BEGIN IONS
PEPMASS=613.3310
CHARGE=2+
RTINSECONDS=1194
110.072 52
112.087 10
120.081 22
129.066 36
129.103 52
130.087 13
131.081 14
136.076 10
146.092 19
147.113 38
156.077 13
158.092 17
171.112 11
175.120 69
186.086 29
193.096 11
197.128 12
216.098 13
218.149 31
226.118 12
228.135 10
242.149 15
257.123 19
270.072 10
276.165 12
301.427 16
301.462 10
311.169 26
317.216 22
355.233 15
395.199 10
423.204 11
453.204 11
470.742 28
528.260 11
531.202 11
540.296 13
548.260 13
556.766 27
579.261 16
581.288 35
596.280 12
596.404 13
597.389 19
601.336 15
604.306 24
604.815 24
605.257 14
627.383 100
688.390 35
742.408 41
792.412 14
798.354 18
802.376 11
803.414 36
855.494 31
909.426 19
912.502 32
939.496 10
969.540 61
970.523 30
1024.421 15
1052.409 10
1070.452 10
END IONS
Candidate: AGQGGLDPNVVAK
Probability: 99%
Mods: none
Elemental formula: C52H88N16O18
Monoisotopic mass: 1224.6463 Da
Matched intensity: 40%
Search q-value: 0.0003
Observed mass: 1224.647 Da
Termini: one end was not made by the enzyme
Ion assignments:
* 129.07 = b2
* 129.10 = y1-H2O
* 130.09 = y1-NH3
* 147.11 = y1
* 218.15 = y2
* 228.14 = GGL internal
* 257.12 = b3
* 311.17 = PNV internal
* 317.22 = y3
* 540.30 = y11-H2O 2+
* 604.82 = precursor-NH3 2+
* 627.38 = y6
* 742.41 = y7
* 855.49 = y8
* 909.43 = b10
* 912.50 = y9
* 969.54 = y10

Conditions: Derived from Danio rerio. GI tract homogenized in 1% SDS with sonication; proteins run ~2 cm into 12% SDS-PAGE, in-gel reduction, alkylation and trypsin digestion; peptides extracted with formic acid/acetonitrile; label-free LC-MS/MS on Q Exactive HF. The sample: material: gastrointestinal tract. The proteins underwent trypsin digestion. How were the spectra acquired? On Q Exactive HF, using HCD.